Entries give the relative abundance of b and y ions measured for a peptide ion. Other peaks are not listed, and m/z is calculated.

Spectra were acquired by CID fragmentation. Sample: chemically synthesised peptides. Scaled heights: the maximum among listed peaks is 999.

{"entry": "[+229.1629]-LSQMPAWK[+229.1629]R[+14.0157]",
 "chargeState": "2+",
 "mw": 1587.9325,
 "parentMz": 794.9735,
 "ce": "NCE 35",
 "data": [[900.5617, 999, "y5"], [689.3854, 689, "b4"], [558.3448, 609, "b3"], [1246.6927, 549, "y8"], [700.9099, 490, "b8++"], [1031.6022, 280, "y6"], [786.4381, 270, "b5"], [343.2543, 240, "b1"], [1400.8125, 200, "b8"], [430.2863, 170, "b2"], [623.8500, 160, "y8++"], [1159.6608, 140, "y7"], [857.4752, 120, "b6"], [1043.5546, 110, "b7"], [546.3925, 80, "y2"], [732.4718, 80, "y3"], [450.7845, 50, "y5++"], [516.3047, 50, "y6++"], [402.2581, 40, "y4++"], [803.5089, 30, "y4"], [580.3340, 20, "y7++"]]}

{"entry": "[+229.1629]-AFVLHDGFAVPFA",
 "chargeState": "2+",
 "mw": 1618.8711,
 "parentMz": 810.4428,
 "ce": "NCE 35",
 "data": [[643.8584, 999, "b10++"], [1286.7095, 549, "b10"], [594.3242, 509, "b9++"], [334.1761, 230, "y3"], [558.8056, 130, "b8++"], [485.2714, 60, "b7++"], [1187.6411, 60, "b9"], [765.9189, 50, "b12++"], [660.4282, 40, "b4"], [692.3848, 40, "b11++"], [912.5141, 40, "b6"], [456.7607, 30, "b6++"], [1116.6040, 30, "b8"], [433.2445, 20, "y4"], [547.3442, 20, "b3"], [797.4871, 20, "b5"], [708.3715, 10, "y7"]]}

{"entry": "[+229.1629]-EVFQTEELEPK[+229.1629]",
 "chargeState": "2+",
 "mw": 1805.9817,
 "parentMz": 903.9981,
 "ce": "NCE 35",
 "data": [[473.3285, 999, "y2"], [1334.6677, 679, "b9"], [1092.5410, 260, "b7"], [1205.6251, 240, "b8"], [733.4082, 220, "b4"], [1074.5880, 190, "y7"], [359.2128, 160, "b1"], [458.2812, 160, "b2"], [963.4985, 160, "b6"], [715.4551, 140, "y4"], [844.4977, 130, "y5"], [1349.7150, 130, "y9"], [376.2757, 120, "y1"], [605.3496, 120, "b3"], [834.4559, 110, "b5"], [973.5403, 100, "y6"], [602.3711, 80, "y3"], [1202.6466, 60, "y8"], [1448.7834, 60, "y10"], [1431.7205, 20, "b10"]]}

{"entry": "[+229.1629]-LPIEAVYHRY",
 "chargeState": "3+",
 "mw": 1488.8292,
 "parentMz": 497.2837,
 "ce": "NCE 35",
 "data": [[638.3045, 999, "y4"], [753.4708, 609, "b5"], [682.4337, 559, "b4"], [475.2412, 549, "y3"], [404.7086, 420, "y6++"], [553.3911, 340, "b3"], [319.6559, 320, "y4++"], [343.2543, 210, "b1"], [737.3729, 210, "y5"], [852.5392, 210, "b6"], [369.1901, 180, "y5++"], [808.4100, 150, "y6"], [338.1823, 130, "y2"], [576.8344, 90, "b8++"], [238.1242, 80, "y3++"], [469.2299, 80, "y7++"], [440.3070, 40, "b2"], [574.2984, 40, "y9++"], [937.4526, 40, "y7"], [1015.6025, 40, "b7"], [654.8849, 30, "b9++"], [525.7720, 20, "y8++"]]}

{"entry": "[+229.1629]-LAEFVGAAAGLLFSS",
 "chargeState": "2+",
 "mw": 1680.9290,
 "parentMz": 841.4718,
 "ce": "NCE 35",
 "data": [[789.4708, 999, "b5"], [623.3399, 357, "y6"], [1229.7091, 268, "b11"], [694.3770, 232, "y7"], [893.4727, 232, "y10"], [690.4024, 196, "b4"], [1339.6892, 178, "y14"], [1059.6036, 143, "b9"], [917.5294, 125, "b7"], [988.5665, 125, "b8"], [765.4141, 107, "y8"], [1116.6251, 107, "b10"], [343.2543, 89, "b1"], [453.2344, 89, "y4"], [1342.7932, 89, "b12"], [543.3340, 71, "b3"], [566.3184, 54, "y5"], [340.1503, 36, "y3"], [414.2914, 36, "b2"], [992.5411, 36, "y11"], [1268.6521, 36, "y13"], [1139.6095, 18, "y12"]]}

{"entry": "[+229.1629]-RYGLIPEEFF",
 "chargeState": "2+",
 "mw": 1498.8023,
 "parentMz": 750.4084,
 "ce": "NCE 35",
 "data": [[668.2926, 999, "y5"], [832.5242, 739, "b5"], [594.3347, 559, "b8++"], [529.8134, 210, "b7++"], [719.4402, 170, "b4"], [1187.6622, 130, "b8"], [1058.6196, 70, "b7"], [465.2921, 60, "b6++"], [416.7657, 50, "b5++"], [313.1547, 40, "y2"], [386.2713, 40, "b1"], [781.3767, 30, "y6"], [442.1973, 20, "y3"], [606.3561, 20, "b3"], [1334.7306, 20, "b9"], [549.3347, 10, "b2"], [571.2399, 10, "y4"]]}

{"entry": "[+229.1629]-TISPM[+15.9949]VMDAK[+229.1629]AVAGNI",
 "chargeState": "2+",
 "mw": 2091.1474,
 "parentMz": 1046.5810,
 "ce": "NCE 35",
 "data": [[972.6039, 999, "y8"], [1005.5311, 726, "b7"], [859.9829, 454, "b12++"], [1120.5580, 454, "b8"], [531.3340, 363, "b3"], [810.4487, 363, "b11++"], [981.0336, 363, "b15++"], [895.5015, 272, "b13++"], [444.3019, 182, "b2"], [924.0122, 182, "b14++"], [1218.6714, 182, "y10"], [1561.8280, 182, "y13"], [774.9301, 91, "b10++"], [901.5668, 91, "y7"], [1087.6309, 91, "y9"], [1648.8600, 91, "y14"]]}

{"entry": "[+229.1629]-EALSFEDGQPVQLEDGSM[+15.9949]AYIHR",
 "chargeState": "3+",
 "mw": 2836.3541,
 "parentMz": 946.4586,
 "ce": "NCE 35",
 "data": [[1206.5840, 999, "b9"], [816.3959, 420, "y14++"], [1021.5040, 310, "b7"], [1194.5208, 260, "y10"], [908.9360, 210, "y16++"], [475.7293, 200, "y8++"], [906.4770, 200, "b6"], [1307.6049, 200, "y11"], [1065.4781, 180, "y9"], [1402.7052, 170, "b11"], [630.3660, 140, "b4"], [1332.1284, 140, "b22++"], [659.3624, 130, "y5"], [777.4344, 130, "b5"], [425.2619, 120, "y3"], [543.3340, 120, "b3"], [1631.7847, 110, "y14"], [588.3253, 100, "y4"], [1435.6635, 100, "y12"], [1078.5254, 90, "b8"], [312.1779, 80, "y2"], [654.3061, 80, "y11++"], [806.3978, 80, "y6"], [718.3354, 70, "y12++"], [359.2128, 60, "b1"], [950.4512, 50, "y8"], [1887.9174, 50, "b15"], [430.2499, 40, "b2"], [893.4298, 40, "y7"], [1148.0210, 40, "y20++"], [1530.7638, 40, "b12"], [533.2427, 30, "y9++"], [597.7640, 30, "y10++"], [1030.9707, 30, "y18++"], [1240.0815, 30, "y22++"], [1772.8904, 30, "b14"], [880.4252, 20, "y15++"], [1643.8478, 20, "b13"], [447.2185, 10, "y7++"], [966.4495, 10, "y17++"], [1104.5049, 10, "y19++"], [1303.6367, 10, "b10"]]}